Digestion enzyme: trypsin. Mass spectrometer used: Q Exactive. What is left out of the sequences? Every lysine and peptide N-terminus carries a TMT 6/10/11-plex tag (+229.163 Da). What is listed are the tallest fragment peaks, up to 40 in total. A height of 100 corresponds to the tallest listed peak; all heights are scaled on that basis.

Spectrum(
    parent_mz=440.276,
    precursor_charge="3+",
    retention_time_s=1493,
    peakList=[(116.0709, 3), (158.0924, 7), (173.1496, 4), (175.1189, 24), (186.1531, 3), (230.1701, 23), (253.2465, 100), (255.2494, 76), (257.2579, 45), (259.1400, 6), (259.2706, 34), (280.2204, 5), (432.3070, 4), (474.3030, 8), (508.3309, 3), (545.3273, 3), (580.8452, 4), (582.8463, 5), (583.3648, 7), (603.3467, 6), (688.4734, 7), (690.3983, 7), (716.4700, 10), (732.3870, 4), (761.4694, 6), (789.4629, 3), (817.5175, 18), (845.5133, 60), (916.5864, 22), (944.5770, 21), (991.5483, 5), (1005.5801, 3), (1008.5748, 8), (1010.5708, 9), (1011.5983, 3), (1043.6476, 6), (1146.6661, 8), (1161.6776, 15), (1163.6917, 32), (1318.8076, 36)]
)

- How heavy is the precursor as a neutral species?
  From (m/z − 1.00728) × 3 we get 1317.806 Da.

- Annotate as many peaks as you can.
  175.1189 = y1 +R; 474.3030 = y4 +VVT; 603.3467 = y5 +E; 732.3870 = y6 +E; 716.4700 = b2 +KE; 845.5133 = b3 +E; 944.5770 = b4 +V; 1043.6476 = b5 +V; 158.0924 = y1-NH3; 259.1400 = y2-NH3; 688.4734 = a2; 817.5175 = a3; 916.5864 = a4; 1318.8076 = precursor; 230.1701 = cleaved tag

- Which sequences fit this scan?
  KEEVVTR
Posterior probability: 99%

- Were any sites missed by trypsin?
  1, located after K1.